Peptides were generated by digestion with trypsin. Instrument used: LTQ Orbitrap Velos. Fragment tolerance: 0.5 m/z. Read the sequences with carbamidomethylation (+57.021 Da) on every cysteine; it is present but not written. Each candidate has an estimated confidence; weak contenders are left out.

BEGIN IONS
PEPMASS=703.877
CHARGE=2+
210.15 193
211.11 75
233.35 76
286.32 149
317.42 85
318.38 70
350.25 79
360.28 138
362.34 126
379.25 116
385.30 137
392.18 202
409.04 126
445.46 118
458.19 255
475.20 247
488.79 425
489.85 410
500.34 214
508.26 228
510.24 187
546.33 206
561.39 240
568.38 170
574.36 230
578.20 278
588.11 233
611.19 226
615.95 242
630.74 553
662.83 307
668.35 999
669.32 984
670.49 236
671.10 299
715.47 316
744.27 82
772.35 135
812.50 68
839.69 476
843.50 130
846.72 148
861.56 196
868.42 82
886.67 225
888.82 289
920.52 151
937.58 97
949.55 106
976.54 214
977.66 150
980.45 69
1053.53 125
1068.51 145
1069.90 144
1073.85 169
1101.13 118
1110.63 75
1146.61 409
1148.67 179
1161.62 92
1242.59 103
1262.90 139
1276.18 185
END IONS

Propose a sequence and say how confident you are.
FIGLHFFSPVDK - 99%

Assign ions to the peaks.
y4 at 458.19, y7 at 839.69, y8 at 976.54, y8²⁺ at 488.79, y10 at 1146.61, b5 at 568.38, b6 at 715.47, b8 at 949.55, a2 at 233.35, y11²⁺ or b11²⁺ at 630.74, y8 isotope at 977.66